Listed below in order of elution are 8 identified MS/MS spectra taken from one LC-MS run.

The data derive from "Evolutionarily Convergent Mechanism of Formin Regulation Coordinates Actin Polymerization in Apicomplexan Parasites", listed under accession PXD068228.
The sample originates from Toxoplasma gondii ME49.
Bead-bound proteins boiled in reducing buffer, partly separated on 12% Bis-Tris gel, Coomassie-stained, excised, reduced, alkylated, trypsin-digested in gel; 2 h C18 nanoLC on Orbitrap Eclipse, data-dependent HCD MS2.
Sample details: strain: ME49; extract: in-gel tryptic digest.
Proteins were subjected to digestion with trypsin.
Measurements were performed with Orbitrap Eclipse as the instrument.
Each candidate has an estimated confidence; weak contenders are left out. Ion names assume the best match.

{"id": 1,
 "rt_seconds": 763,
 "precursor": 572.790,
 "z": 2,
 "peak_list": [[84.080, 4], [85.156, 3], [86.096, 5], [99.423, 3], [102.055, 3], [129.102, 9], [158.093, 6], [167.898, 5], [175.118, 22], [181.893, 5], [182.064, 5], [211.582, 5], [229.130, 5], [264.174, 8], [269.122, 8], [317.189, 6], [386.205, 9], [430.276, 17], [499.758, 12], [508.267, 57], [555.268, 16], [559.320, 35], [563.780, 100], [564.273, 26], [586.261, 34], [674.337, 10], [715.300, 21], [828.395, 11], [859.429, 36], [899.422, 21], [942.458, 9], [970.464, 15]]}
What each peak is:
m/z 175.12: y1
m/z 317.19: y3
m/z 430.28: y4
m/z 559.32: y5
m/z 674.34: y6
m/z 859.43: y8
m/z 508.27: y9^2
m/z 586.26: b5
m/z 715.30: b6
m/z 828.40: b7
m/z 899.42: b8
m/z 970.46: b9
m/z 158.09: y1-NH3
m/z 229.13: y2-NH3
m/z 499.76: y9-NH3^2
m/z 269.12: b2-NH3
m/z 102.06: a1
m/z 942.46: a9
m/z 563.78: p-H2O^2
m/z 564.27: p-NH3^2
m/z 86.10: imm(L/I)
Call: ERGQDELAAR
Assignment confidence: 99%
Could also be: -
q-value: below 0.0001 | From protein: Uncharacterized protein (TGME49_230940, S8F2W9)

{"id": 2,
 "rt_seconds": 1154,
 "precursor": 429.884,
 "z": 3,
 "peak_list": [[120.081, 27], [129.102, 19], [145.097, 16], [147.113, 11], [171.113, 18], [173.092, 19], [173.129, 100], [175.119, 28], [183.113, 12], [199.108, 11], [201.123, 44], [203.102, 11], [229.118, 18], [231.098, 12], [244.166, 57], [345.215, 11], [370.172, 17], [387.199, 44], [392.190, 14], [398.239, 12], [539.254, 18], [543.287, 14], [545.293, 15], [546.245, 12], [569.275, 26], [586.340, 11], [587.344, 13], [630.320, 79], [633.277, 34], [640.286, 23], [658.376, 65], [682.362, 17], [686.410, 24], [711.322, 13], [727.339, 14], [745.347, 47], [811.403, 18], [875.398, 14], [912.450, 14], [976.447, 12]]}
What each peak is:
m/z 546.25: y4
m/z 633.28: y5
m/z 875.40: y7
m/z 976.45: y8
m/z 539.25: y9^2
m/z 392.19: y10^3
m/z 569.28: y5-CH4SO
m/z 682.36: y6-CH4SO
m/z 811.40: y7-CH4SO
m/z 912.45: y8-CH4SO
Call: IPTTELSSHRM[+15.9949]
Assignment confidence: 90%
Could also be: -
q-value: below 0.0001 | From protein: non-specific serine/threonine protein kinase (ROP16, A0A125YY08)

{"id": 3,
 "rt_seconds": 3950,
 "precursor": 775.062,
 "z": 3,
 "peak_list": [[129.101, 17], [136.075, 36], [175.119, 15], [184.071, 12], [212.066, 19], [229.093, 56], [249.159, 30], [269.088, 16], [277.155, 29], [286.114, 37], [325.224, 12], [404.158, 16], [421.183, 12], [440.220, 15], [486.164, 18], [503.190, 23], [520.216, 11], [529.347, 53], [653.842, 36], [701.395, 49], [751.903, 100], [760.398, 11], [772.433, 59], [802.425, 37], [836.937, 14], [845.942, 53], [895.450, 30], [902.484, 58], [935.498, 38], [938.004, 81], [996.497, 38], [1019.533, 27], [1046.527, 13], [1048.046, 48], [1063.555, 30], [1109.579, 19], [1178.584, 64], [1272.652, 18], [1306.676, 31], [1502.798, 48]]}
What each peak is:
m/z 175.12: y1
m/z 529.35: y5
m/z 701.40: y7
m/z 772.43: y8
m/z 935.50: y9
m/z 1063.56: y10
m/z 1178.58: y11
m/z 1306.68: y12
m/z 653.84: y12^2
m/z 1502.80: y14
m/z 751.90: y14^2
m/z 802.43: y15^2
m/z 845.94: y16^2
m/z 902.48: y17^2
m/z 938.00: y18^2
m/z 1019.53: y19^2
m/z 1048.05: y20^2
m/z 229.09: b2
m/z 286.11: b3
m/z 520.22: b5
m/z 1046.53: y10-NH3
m/z 836.94: y16-H2O^2
m/z 212.07: b2-NH3
m/z 269.09: b3-NH3
m/z 503.19: b5-NH3
m/z 325.22: int(PVK)
m/z 136.08: imm(Y)
Call: NNGYAISTPVKDQYAGDGIAIR
Assignment confidence: 99%
Could also be: -
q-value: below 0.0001 | From protein: 2-oxoisovalerate dehydrogenase subunit alpha (TGME49_239490, S8GG59)

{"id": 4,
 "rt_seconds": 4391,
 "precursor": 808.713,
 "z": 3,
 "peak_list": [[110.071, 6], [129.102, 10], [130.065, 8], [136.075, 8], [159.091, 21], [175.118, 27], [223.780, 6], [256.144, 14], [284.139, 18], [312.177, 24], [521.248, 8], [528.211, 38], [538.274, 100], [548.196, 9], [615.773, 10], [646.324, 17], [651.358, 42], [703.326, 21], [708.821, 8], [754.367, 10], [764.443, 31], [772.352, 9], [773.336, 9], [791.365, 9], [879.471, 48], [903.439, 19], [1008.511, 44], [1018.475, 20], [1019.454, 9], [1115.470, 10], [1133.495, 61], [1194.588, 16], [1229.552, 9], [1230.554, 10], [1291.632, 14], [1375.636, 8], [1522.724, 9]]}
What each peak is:
m/z 175.12: y1
m/z 312.18: y2
m/z 538.27: y4
m/z 651.36: y5
m/z 764.44: y6
m/z 879.47: y7
m/z 1008.51: y8
m/z 1194.59: y9
m/z 1291.63: y10
m/z 646.32: y10^2
m/z 703.33: b6
m/z 903.44: b8
m/z 1018.48: b9
m/z 1133.50: b10
m/z 1230.55: b11
m/z 615.77: b11^2
m/z 708.82: b12^2
m/z 773.34: b13^2
m/z 521.25: y4-NH3
m/z 772.35: b7-H2O
m/z 1115.47: b10-H2O
m/z 256.14: int(PW-CO)
m/z 284.14: int(PW)
m/z 528.21: int(DPWE)
m/z 110.07: imm(H)
m/z 159.09: imm(W)
Call: KNTC[+57.0215]AQSIDDPWEDIIPEHR
Assignment confidence: 99%
Could also be: -
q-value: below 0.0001 | From protein: Uncharacterized protein (TGME49_286600, S8FBH9)

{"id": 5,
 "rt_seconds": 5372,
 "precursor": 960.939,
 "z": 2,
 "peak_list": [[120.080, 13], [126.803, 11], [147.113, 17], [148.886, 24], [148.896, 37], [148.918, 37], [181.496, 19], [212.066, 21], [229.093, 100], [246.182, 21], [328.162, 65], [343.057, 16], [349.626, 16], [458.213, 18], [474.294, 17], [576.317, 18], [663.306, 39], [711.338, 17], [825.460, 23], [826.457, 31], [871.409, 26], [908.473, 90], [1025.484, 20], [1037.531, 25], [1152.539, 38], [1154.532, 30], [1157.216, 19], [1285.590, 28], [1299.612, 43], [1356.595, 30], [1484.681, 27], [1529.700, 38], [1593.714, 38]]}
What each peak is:
m/z 147.11: y1
m/z 246.18: y2
m/z 474.29: y4
m/z 908.47: y8
m/z 1152.54: y10
m/z 1299.61: y11
m/z 1593.71: y13
m/z 229.09: b2
m/z 328.16: b3
m/z 212.07: b2-NH3
m/z 120.08: imm(F)
Call: NNVFM[+15.9949]FDEPSSYLDVK
Assignment confidence: 99%
Could also be: -
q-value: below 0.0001 | From protein: ATP-binding cassette sub-family E member 1, putative (TGME49_216790, A0A125YMA1)

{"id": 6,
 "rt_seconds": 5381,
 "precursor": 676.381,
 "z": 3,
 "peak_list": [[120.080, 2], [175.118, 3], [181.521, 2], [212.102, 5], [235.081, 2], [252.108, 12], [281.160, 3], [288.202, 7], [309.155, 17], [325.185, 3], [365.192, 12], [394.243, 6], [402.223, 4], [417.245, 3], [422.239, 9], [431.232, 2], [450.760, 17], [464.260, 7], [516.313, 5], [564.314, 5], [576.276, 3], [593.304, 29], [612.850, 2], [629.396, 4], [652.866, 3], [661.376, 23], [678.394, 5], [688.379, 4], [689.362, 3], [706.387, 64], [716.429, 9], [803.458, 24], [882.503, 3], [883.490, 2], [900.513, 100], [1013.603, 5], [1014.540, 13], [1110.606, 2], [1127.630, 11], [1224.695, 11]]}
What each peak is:
m/z 175.12: y1
m/z 706.39: y6
m/z 402.22: y7^2
m/z 309.16: b5^2
m/z 1014.54: b9
m/z 1127.63: b10
m/z 564.31: b10^2
m/z 1224.70: b11
m/z 612.85: b11^2
m/z 661.38: b12^2
m/z 688.38: y6-H2O
m/z 689.36: y6-NH3
m/z 1110.61: b10-NH3
m/z 652.87: b12-NH3^2
m/z 120.08: imm(F)
Call: REALM[+15.9949]ARGILPPAVDVFR
Assignment confidence: 90%
Could also be: -
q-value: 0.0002 | From protein: ARID/BRIGHT DNA binding domain-containing protein (TGME49_246170, S8ERL9)

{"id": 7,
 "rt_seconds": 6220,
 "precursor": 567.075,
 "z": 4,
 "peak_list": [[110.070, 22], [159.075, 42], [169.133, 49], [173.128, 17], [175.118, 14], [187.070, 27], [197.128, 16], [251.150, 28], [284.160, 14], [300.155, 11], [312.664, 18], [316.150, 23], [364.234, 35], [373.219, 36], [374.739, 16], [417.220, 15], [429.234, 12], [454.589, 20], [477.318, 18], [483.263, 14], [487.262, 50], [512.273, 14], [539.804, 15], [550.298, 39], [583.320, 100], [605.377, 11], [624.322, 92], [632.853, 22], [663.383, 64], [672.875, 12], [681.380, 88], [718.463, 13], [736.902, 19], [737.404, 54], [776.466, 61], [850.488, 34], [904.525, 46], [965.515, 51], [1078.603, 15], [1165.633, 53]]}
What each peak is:
m/z 175.12: y1
m/z 373.22: y3
m/z 487.26: y4
m/z 624.32: y5
m/z 312.66: y5^2
m/z 737.40: y6
m/z 850.49: y7
m/z 965.52: y8
m/z 483.26: y8^2
m/z 1078.60: y9
m/z 539.80: y9^2
m/z 1165.63: y10
m/z 583.32: y10^2
m/z 632.85: y11^2
m/z 681.38: y12^2
m/z 454.59: y12^3
m/z 187.07: b2
m/z 300.16: b3
m/z 550.30: b5
m/z 663.38: b6
m/z 776.47: b7
m/z 904.53: b8
m/z 736.90: y13-NH3^2
m/z 159.08: a2
m/z 169.13: int(PV-CO)
m/z 197.13: int(PV)
m/z 251.15: int(LH)
m/z 284.16: int(PVS)
m/z 316.15: int(SLD)
m/z 364.23: int(LLH)
m/z 429.23: int(SLDL)
m/z 477.32: int(LLHL)
m/z 512.27: int(PVSLD)
m/z 110.07: imm(H)
Call: DALLHLLQPVSLDLLHNPTR
Assignment confidence: 99%
Could also be: -
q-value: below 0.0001 | From protein: AT hook motif-containing protein (TGME49_309250, S8ESA1)

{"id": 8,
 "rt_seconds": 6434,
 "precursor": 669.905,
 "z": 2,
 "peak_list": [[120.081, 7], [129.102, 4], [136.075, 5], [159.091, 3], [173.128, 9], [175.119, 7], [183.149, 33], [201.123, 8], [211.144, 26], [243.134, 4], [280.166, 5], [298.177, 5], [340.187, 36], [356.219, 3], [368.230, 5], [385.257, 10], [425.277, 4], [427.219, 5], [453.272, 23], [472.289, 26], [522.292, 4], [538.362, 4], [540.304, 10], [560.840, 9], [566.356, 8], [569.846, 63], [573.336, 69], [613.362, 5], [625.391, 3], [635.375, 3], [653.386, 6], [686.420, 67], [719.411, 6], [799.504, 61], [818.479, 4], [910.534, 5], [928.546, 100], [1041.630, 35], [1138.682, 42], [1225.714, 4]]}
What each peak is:
m/z 175.12: y1
m/z 385.26: y3
m/z 472.29: y4
m/z 573.34: y5
m/z 686.42: y6
m/z 799.50: y7
m/z 928.55: y8
m/z 1041.63: y9
m/z 1138.68: y10
m/z 569.85: y10^2
m/z 1225.71: y11
m/z 613.36: y11^2
m/z 201.12: b2
m/z 298.18: b3
m/z 540.30: b5
m/z 653.39: b6
m/z 368.23: y3-NH3
m/z 910.53: y8-H2O
m/z 560.84: y10-H2O^2
m/z 280.17: b3-H2O
m/z 522.29: b5-H2O
m/z 635.38: b6-H2O
m/z 173.13: a2
m/z 625.39: a6
m/z 183.15: int(PL-CO)
m/z 211.14: int(PL)
m/z 243.13: int(LE)
m/z 340.19: int(PLE)
m/z 356.22: int(LEL)
m/z 427.22: int(SPLE)
m/z 453.27: int(PLEL)
m/z 566.36: int(PLELL)
Call: LSPLELLTSPLR
Assignment confidence: 99%
Could also be: -
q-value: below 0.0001 | From protein: SANT domain-containing protein (TGME49_237520, S8GDT4)